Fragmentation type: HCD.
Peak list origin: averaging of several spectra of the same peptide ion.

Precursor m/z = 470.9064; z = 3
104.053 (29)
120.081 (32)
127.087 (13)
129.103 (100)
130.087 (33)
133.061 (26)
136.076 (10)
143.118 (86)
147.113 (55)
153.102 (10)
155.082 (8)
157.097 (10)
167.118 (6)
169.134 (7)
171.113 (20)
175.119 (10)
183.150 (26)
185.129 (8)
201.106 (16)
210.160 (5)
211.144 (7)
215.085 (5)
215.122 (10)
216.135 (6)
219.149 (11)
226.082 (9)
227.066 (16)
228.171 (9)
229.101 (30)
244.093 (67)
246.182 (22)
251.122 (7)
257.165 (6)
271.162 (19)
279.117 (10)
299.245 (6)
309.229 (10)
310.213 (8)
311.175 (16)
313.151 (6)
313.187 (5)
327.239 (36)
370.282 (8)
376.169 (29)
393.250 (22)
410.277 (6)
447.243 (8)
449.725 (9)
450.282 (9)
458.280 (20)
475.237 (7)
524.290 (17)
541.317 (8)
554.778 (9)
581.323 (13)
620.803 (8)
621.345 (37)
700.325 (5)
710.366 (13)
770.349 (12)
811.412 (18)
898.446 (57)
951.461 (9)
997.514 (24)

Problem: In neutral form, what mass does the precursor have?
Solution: 1409.697 Da, the result of (m/z minus 1.00728) times 3.

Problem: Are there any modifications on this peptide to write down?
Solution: No reportable modification.

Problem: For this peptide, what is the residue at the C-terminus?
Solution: That is lysine (K).

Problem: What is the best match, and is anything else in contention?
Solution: AVDQVSTEMFRK
Probability correct: 0.99

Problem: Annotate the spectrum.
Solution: 147.113 y1 +K, 450.282 y3 +FR, 581.323 y4 +M, 710.366 y5 +E, 811.412 y6 +T, 898.446 y7 +S, 449.725 y7++, 997.514 y8 +V, 620.803 y10++ +DQ, 171.113 b2 +AV, 129.103 y1-H2O, 130.087 y1-NH3, 554.778 y9-NH3++, 153.102 b2-H2O, 143.118 a2, 104.053 imm(M), 120.081 imm(F)

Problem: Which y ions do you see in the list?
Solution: y1, y3, y4, y5, y6, y7, y8 and y10.

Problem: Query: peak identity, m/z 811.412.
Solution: Peak m/z 811.412 -> y6: the last 6 residues (TEMFRK), charge 1+.

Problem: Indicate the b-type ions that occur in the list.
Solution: b2.